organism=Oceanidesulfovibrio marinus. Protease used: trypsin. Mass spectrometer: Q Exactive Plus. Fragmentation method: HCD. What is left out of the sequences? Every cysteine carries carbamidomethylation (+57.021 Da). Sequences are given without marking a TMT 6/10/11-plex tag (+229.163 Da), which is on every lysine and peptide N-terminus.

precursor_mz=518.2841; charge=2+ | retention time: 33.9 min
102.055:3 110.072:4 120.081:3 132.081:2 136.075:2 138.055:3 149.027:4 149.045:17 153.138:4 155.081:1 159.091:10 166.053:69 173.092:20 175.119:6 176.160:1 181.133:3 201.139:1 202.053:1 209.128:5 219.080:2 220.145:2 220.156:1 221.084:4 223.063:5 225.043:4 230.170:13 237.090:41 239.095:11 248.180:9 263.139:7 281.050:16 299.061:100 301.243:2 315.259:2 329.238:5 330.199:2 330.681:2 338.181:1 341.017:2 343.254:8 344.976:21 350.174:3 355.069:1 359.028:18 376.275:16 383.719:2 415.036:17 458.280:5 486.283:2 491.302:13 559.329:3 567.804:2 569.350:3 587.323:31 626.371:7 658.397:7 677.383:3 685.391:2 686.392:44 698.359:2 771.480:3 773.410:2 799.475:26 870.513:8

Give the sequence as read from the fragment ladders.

Precursor m/z 518.2841, charge 2+, neutral mass 1034.554 Da.

The y series goes from the C-terminus, and its starting value is water plus a proton (19.018):
y1 166.053: +147.035 = M(+15.99)
y2 237.090: +71.037 = A
y3 350.174: +113.084 = L/I
Remaining mass between the last y ion and MH+: 685.39 = residues not identified by this step

Series: b; read from: N-terminus; start: a proton (1.007):
b1 329.238: +328.231 = V with the terminal +229.16
b2 458.280: +129.042 = E
b3 587.323: +129.043 = E
b4 686.392: +99.069 = V
b5 799.475: +113.083 = L/I
b6 870.513: +71.038 = A
From the last b ion to the whole peptide (MH+ - H2O): 147.04 = M(+15.99)

VEEVLAM(+15.99), calculated mass 1034.552 Da, is the peptide that was matched. Telling L from I takes more than these masses.

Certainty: 99%
Ions assigned: 102.055 imm(E); 166.053 y1; 173.092 y2-CH4SO; 219.080 y2-H2O; 230.170 intact tag; 237.090 y2; 301.243 a1; 329.238 b1; 350.174 y3; 458.280 b2; 486.283 precursor-CH4SO^2; 559.329 a3; 587.323 b3; 658.397 a4; 686.392 b4; 771.480 a5; 799.475 b5; 870.513 b6